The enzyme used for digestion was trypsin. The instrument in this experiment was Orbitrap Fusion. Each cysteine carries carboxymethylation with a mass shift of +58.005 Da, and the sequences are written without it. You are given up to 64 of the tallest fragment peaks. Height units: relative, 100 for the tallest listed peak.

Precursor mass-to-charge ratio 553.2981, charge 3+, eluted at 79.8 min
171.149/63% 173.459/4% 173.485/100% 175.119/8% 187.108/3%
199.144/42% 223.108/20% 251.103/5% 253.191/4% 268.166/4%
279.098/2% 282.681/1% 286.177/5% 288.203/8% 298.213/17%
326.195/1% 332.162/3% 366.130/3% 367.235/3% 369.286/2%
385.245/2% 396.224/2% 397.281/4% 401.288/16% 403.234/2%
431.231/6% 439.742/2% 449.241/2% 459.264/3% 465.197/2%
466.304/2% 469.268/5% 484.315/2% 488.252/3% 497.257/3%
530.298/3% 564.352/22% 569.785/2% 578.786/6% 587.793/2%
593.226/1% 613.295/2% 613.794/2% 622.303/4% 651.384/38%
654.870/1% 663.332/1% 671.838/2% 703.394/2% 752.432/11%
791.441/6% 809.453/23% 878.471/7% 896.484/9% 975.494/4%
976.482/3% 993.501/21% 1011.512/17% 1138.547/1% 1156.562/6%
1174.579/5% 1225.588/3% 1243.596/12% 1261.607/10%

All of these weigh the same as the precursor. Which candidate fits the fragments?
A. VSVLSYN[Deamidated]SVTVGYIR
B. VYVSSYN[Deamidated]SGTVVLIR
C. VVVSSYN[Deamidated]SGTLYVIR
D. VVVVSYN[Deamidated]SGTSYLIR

The peptide is VVVVSYN[Deamidated]SGTSYLIR (D). Matched fragment ions of the b and y series: 4 for A, 4 for B, 5 for C and 18 for D.

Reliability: almost certain
Fragment matches: 171.149 (a2), 175.119 (y1), 187.108 (internal VS), 199.144 (b2), 223.108 (internal SY-CO), 251.103 (internal SY), 268.166 (internal VVS-H2O), 279.098 (internal YN[Deamidated]), 282.681 (y4++), 286.177 (internal VVS), 288.203 (y2), 298.213 (b3), 326.195 (y5++), 366.130 (internal SYN[Deamidated]), 369.286 (a4), 385.245 (internal VVVS), 396.224 (y7-H2O++), 397.281 (b4), 401.288 (y3), 439.742 (y8-H2O++), 449.241 (internal VVSY), 465.197 (internal VSYN[Deamidated]), 466.304 (b5-H2O), 484.315 (b5), 497.257 (y9-H2O++), 564.352 (y4), 578.786 (y10-H2O++), 587.793 (y10++), 622.303 (y11-H2O++), 651.384 (y5), 671.838 (y12-H2O++), 752.432 (y6), 791.441 (y7-H2O), 809.453 (y7), 878.471 (y8-H2O), 896.484 (y8), 993.501 (y9-H2O), 1011.512 (y9), 1156.562 (y10-H2O), 1174.579 (y10), 1243.596 (y11-H2O), 1261.607 (y11)